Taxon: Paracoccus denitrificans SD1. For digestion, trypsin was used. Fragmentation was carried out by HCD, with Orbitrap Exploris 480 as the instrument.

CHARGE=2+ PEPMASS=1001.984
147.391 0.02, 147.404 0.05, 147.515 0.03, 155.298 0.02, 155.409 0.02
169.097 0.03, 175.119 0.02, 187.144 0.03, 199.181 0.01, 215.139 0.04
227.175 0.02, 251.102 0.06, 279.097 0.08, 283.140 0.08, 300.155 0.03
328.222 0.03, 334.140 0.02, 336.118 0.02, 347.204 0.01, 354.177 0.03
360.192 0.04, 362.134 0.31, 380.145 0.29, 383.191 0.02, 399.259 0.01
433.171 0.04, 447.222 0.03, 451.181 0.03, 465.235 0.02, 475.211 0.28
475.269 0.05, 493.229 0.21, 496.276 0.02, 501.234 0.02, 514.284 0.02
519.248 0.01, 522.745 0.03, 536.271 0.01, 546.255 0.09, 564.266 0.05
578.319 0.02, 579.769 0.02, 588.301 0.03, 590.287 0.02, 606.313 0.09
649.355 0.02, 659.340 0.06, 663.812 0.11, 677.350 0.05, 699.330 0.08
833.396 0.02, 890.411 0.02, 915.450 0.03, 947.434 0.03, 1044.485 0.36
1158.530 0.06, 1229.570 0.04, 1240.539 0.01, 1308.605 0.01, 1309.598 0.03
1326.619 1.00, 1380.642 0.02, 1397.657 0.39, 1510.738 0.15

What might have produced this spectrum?
DYTIIAPANPGGGWDQTAR
Est. probability: 99%

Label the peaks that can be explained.
internal-AP (169.097) | y1 (175.119) | internal-TI-CO (187.144) | internal-II-CO (199.181) | internal-TI (215.139) | internal-II (227.175) | a2 (251.102) | b2 (279.097) | internal-PAN (283.140) | internal-TII (328.222) | y3 (347.204) | internal-APAN (354.177) | b3-H2O (362.134) | b3 (380.145) | internal-TIIA (399.259) | a4 (465.235) | b4 (493.229) | y10++ (522.745) | a5 (578.319) | y11++ (579.769) | b5-H2O (588.301) | y5 (590.287) | b5 (606.313) | a6 (649.355) | b6-H2O (659.340) | y13++ (663.812) | b6 (677.350) | y14++ (699.330) | y7 (833.396) | y8 (890.411) | y9 (947.434) | y10 (1044.485) | y11 (1158.530) | y12 (1229.570) | y13-H2O (1308.605) | y13-NH3 (1309.598) | y13 (1326.619) | y14 (1397.657) | y15 (1510.738)

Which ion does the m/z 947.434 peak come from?
You are looking at y9 at m/z 947.434, which corresponds to the last 9 residues (GGGWDQTAR), charge 1+.

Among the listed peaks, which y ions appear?
y1, y3, y5, y7, y8, y9, y10, y11, y12, y13, y14 and y15.

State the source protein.
Uncharacterized protein UPF0065 (Pden_0308, A1AYS8), residues 21 to 39.

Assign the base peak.
The peak at m/z 1326.619 belongs to y13, i.e. the last 13 residues (PANPGGGWDQTAR), charge 1+.